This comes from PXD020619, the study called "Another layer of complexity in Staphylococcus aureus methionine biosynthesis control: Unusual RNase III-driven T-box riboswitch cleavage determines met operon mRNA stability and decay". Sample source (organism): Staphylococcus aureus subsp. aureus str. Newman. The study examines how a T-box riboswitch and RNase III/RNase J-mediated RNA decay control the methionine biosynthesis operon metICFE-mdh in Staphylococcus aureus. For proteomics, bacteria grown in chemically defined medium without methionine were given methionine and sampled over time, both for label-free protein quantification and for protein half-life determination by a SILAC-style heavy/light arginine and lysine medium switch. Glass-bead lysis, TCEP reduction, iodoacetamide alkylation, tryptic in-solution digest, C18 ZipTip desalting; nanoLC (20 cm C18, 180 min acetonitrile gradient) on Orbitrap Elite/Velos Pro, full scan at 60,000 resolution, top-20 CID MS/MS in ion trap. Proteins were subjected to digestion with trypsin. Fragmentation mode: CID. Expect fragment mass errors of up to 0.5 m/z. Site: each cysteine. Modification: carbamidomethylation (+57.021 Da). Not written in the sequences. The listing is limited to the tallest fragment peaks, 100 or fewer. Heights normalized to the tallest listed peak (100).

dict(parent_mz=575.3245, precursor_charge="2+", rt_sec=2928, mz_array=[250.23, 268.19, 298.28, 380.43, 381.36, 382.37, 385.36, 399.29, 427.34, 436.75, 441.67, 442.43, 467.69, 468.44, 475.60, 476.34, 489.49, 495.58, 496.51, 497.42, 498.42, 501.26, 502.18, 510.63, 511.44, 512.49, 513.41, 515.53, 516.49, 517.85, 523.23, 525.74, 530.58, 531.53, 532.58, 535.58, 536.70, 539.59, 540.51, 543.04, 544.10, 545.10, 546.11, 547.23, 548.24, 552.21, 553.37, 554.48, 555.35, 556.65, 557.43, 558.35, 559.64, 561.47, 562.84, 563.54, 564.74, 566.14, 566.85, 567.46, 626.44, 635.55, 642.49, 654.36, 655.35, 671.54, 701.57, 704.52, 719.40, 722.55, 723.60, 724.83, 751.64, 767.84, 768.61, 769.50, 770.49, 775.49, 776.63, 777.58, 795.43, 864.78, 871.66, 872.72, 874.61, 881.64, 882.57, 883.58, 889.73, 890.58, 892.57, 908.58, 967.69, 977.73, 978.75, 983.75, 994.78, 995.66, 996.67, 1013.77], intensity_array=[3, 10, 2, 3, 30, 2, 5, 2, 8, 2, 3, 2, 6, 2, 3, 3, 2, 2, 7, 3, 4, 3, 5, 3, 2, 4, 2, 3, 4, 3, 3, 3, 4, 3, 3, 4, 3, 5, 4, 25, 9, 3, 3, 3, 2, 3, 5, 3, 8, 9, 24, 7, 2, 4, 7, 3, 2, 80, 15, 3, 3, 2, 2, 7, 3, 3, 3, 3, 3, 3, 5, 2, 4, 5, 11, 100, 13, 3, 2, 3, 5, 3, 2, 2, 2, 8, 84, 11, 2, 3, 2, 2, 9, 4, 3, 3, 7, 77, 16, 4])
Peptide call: R(+10.01)MEQVDLIK(+8.01) - 99%
PTMs: a heavy SILAC label on R1 and a heavy SILAC label on K9
Molecular formula: C36[13C]12H86N8[15N]6O15S
Backbone bonds with an ion: 8 of 8
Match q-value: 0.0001
Measured neutral mass: 1148.634 Da
Stretches of unproven order: none
Fragment matches:
- 268.19: y2
- 298.28: b2
- 381.36: y3
- 382.37: y3 isotope
- 399.29: a3
- 427.34: b3
- 496.51: y4
- 555.35: b4
- 566.14: p-H2O^2+
- 654.36: b5
- 655.35: b5 isotope
- 723.60: y6
- 769.50: b6
- 770.49: b6 isotope
- 882.57: b7
- 883.58: b7 isotope
- 967.69: a8
- 983.75: y8
- 995.66: b8
- 996.67: b8 isotope